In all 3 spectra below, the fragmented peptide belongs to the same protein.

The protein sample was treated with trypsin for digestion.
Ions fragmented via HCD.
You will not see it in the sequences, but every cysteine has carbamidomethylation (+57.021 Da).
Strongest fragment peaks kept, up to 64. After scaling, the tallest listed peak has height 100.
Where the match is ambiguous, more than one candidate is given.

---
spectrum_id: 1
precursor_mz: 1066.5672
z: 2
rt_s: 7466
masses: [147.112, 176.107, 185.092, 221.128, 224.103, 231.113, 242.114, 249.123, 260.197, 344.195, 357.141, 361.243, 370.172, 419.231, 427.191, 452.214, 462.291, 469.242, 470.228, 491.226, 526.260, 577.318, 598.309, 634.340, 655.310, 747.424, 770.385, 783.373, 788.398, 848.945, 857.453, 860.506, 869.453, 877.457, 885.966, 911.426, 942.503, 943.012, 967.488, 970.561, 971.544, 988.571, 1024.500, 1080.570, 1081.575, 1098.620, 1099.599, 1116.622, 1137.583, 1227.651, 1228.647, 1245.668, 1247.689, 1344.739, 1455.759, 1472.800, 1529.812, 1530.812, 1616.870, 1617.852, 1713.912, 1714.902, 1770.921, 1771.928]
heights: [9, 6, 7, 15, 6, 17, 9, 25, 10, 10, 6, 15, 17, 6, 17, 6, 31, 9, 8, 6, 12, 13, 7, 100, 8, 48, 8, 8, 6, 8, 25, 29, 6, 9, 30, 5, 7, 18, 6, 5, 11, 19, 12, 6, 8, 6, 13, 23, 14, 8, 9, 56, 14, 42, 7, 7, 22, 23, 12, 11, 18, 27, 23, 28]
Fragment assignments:
y1: 147.11
y2: 260.20
y3: 361.24
y4: 462.29
y5: 577.32
y6: 634.34
y7: 747.42
y8: 860.51
y9: 988.57
y10: 1116.62
y11: 1245.67
y12: 1344.74
y13: 1472.80
y14: 1529.81
y15: 1616.87
y16: 1713.91
y16 2+: 857.45
y17: 1770.92
y17 2+: 885.97
y18 2+: 942.50
b2: 249.12
b4: 419.23
b8: 788.40
y9-H2O: 970.56
y9-NH3: 971.54
y10-H2O: 1098.62
y10-NH3: 1099.60
y11-H2O: 1227.65
y11-NH3: 1228.65
y13-NH3: 1455.76
y16-NH3 2+: 848.95
y17-NH3 2+: 877.46
b2-H2O: 231.11
b3-H2O: 344.20
b8-H2O: 770.39
b9-H2O: 869.45
a2: 221.13
PS internal: 185.09
GPS-H2O internal: 224.10
GPS internal: 242.11
PSGQ internal: 370.17
PSGQV internal: 469.24
y14 isotope: 1530.81
y16 isotope: 1714.90
y17 isotope: 1771.93
Possible identities:
#1 FTIGPSGQVEQQLIGDTTLK: 99%

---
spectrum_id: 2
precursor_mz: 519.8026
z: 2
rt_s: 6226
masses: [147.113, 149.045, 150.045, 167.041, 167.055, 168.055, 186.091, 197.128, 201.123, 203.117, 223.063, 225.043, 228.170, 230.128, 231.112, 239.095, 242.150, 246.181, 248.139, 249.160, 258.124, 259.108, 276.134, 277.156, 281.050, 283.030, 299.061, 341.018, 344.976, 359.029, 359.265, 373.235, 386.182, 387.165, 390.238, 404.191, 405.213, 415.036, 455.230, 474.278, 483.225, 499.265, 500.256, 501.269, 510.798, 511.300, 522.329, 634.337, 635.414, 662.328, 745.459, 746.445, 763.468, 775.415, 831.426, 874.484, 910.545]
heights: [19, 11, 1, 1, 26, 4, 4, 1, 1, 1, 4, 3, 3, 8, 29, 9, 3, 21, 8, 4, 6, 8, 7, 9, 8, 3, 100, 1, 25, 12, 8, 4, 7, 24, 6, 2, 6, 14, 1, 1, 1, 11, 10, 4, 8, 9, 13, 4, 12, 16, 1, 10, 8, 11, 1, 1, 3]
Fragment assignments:
y1: 147.11
y2: 246.18
y3: 359.27
y4: 522.33
y5: 635.41
y6: 763.47
y7: 910.55
b2: 276.13
b3: 404.19
y2-H2O: 228.17
y6-NH3: 746.45
b2-H2O: 258.12
b2-NH3: 259.11
b3-H2O: 386.18
b3-NH3: 387.17
b4-H2O: 499.27
b5-H2O: 662.33
b6-H2O: 775.42
b7-H2O: 874.48
a2: 248.14
precursor-H2O 2+: 510.80
LYI internal: 390.24
QLY internal: 405.21
precursor-H2O 2+ isotope: 511.30
Possible identities:
#1 QFQLYIVK: 99%

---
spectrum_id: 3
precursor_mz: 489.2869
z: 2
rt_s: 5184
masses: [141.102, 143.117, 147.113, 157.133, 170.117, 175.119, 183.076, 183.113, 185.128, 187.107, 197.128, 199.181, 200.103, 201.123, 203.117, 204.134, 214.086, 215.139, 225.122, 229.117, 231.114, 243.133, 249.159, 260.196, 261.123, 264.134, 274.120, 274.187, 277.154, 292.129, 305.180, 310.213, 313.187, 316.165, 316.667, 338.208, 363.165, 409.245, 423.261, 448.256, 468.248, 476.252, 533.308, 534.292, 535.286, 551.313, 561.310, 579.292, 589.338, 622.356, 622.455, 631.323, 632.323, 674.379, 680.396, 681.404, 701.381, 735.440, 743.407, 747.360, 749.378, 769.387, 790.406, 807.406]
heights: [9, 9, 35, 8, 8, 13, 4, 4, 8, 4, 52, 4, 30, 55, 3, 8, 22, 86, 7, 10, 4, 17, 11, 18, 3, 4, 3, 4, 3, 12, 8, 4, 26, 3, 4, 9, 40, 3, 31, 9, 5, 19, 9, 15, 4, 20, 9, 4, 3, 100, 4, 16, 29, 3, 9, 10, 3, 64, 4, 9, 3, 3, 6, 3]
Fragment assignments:
y1: 147.11
y2: 260.20
y3: 423.26
y4: 551.31
y5: 622.36
y6: 735.44
b2: 243.13
y4-H2O: 533.31
y4-NH3: 534.29
b2-H2O: 225.12
b3-H2O: 338.21
b4-H2O: 409.25
a2: 215.14
IA-CO internal: 157.13
IA internal: 185.13
AQ internal: 200.10
YI-CO internal: 249.16
QY-CO internal: 264.13
YI internal: 277.15
QY internal: 292.13
IAQ internal: 313.19
AQY internal: 363.17
IAQY internal: 476.25
Possible identities:
#1 EIIAQYIK: 99%

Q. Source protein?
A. AgmX/PglI C-terminal domain-containing protein (B9G79_11440, A0A1Z3N9K6, Bdellovibrio bacteriovorus).

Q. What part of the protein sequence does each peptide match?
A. QFQLYIVK (120-127), EIIAQYIK (396-403), FTIGPSGQVEQQLIGDTTLK (431-450).

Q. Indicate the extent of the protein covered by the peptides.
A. Sequence coverage is 7% (36 of 488 residues).